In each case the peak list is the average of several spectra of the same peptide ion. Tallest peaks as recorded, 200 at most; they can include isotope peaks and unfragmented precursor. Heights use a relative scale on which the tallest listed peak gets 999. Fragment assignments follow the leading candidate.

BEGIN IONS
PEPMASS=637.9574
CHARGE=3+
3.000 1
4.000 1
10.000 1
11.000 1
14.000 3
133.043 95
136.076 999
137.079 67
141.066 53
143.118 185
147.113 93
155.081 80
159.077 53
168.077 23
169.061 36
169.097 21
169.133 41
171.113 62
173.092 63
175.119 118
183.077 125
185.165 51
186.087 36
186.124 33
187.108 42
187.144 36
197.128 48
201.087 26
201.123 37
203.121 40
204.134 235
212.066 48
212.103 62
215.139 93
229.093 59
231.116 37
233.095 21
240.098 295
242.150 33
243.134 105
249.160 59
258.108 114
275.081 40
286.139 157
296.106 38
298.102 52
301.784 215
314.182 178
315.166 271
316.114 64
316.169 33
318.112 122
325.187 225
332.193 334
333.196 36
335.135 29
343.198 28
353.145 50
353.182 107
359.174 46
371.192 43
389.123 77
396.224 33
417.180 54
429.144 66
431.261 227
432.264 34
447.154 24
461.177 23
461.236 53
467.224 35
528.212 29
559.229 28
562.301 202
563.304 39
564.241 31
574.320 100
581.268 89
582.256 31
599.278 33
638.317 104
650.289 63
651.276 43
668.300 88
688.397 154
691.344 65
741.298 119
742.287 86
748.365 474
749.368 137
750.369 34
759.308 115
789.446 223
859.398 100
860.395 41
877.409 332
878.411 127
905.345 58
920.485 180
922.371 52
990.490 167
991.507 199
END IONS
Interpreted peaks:
147.11 y1 +K
204.13 y2 +G
332.19 y3 +Q
431.26 y4 +V
562.30 y5 +M
691.34 y6 +E
748.37 y7 +G
877.41 y8 +E
990.49 y9 +L
201.09 b2 +EA
258.11 b3 +G
371.19 b4 +I
599.28 b6 +NN
759.31 b7 +C[Carbamidomethyl]
922.37 b8 +Y
186.12 y2-H2O
187.11 y2-NH3
314.18 y3-H2O
315.17 y3-NH3
859.40 y8-H2O
183.08 b2-H2O
240.10 b3-H2O
353.18 b4-H2O
467.22 b5-H2O
581.27 b6-H2O
582.26 b6-NH3
741.30 b7-H2O
742.29 b7-NH3
905.35 b8-NH3
173.09 a2
343.20 a4
143.12 int(GI-CO)
171.11 int(GI)
186.09 int(QG)
203.12 int(MV-CO)
215.14 int(LE-CO)
229.09 int(NN)
231.12 int(MV)
242.15 int(AGI)
243.13 int(LE)
275.08 int(NC[Carbamidomethyl])
298.10 int(EGE-H2O)
316.11 int(EGE)
318.11 int(GEM)
359.17 int(MVQ)
389.12 int(NNC[Carbamidomethyl])
417.18 int(GEMV)
447.15 int(EGEM)
133.04 immonium C(cam)
136.08 immonium Y
137.08 immonium Y 13C
316.17 y3-NH3 13C
333.20 y3 13C
432.26 y4 13C
563.30 y5 13C
749.37 y7 13C
750.37 y7 13C2
860.40 y8-H2O 13C
878.41 y8 13C
991.51 y9 13C
Matches:
1) EAGINNC[Carbamidomethyl]YLEGEMVQGK, probability 99%
Modifications: carbamidomethylation on C7
Formula: C79H126N22O29S2
Theoretical neutral mass: 1910.8502 Da
Explained intensity: 72%
Bond coverage: 14 of 16
Protein match: ATP-dependent RNA helicase SrmB (srmB, P21507)
Residues: 270-286
Order not shown by the fragments: E1-A2

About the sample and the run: Taxonomy: Escherichia coli. Fragmentation | HCD.